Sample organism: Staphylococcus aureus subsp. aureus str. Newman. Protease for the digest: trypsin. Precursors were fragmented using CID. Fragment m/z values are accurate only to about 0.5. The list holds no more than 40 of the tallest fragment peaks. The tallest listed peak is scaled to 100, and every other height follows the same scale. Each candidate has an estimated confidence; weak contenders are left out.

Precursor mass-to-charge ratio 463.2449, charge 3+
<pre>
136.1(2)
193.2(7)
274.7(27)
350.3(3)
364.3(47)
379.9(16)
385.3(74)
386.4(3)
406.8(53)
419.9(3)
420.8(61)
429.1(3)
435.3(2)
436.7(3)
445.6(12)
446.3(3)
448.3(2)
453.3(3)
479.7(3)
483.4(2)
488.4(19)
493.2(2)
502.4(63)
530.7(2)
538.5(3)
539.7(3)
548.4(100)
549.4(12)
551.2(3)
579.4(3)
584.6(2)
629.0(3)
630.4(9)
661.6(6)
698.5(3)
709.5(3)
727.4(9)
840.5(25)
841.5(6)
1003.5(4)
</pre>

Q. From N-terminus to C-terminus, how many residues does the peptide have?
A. It has 11 residues.

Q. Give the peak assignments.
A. y3 +PIR = 385.3, y3²⁺ = 193.2, y4 +Y = 548.4, y4²⁺ = 274.7, y5 +I = 661.6, y6²⁺ +P = 379.9, y7²⁺ +F = 453.3, y9²⁺ +HD = 579.4, y10²⁺ +V = 629.0, b4 = 483.4, b5 +F = 630.4, b6 +P = 727.4, b6²⁺ = 364.3, b7 +I = 840.5, b7²⁺ = 420.8, b8 +Y = 1003.5, b8²⁺ = 502.4, b3-H2O = 350.3, b6-H2O = 709.5, imm. Y = 136.1, y3+i = 386.4, y4+i = 549.4, b7+i = 841.5

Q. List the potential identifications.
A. MVHDFPIYPIR (prob. 0.99)

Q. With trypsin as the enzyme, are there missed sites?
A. None.

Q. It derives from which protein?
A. Esterase-like protein (NWMN_2251, A0A0H3KA53), residues 275 to 285.